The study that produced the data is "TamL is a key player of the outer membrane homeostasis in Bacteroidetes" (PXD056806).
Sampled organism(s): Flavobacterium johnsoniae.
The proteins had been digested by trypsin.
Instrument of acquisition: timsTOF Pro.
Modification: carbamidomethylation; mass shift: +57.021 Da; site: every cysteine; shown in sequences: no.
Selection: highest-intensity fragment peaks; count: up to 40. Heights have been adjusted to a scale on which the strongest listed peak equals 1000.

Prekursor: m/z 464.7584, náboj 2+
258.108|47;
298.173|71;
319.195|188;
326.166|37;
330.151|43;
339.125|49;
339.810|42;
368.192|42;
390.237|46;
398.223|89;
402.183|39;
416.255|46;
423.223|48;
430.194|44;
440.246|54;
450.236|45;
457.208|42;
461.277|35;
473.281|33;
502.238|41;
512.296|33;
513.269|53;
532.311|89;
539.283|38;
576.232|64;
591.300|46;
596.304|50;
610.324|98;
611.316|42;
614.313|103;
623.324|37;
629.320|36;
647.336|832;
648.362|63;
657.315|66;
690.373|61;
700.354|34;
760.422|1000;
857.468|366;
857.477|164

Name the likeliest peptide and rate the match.
APLDAAAATK (prob. 99%)

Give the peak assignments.
ion	m/z
DAA internal	258.108
y3	319.195
y4	390.237
b5-H2O	450.236
y5	461.277
y6	532.311
b6	539.283
b7	610.324
y7-H2O	629.320
y7	647.336
y8	760.422
y9	857.477

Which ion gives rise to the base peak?
m/z 760.422 = y8; the last 8 residues (LDAAAATK), charge 1+.

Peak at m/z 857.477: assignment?
The ion y9 gives the peak at m/z 857.477; it corresponds to the last 9 residues (PLDAAAATK), charge 1+.

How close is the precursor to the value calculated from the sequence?
The error is -0.3 ppm relative to the theoretical m/z of 464.7585.

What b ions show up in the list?
b6 and b7.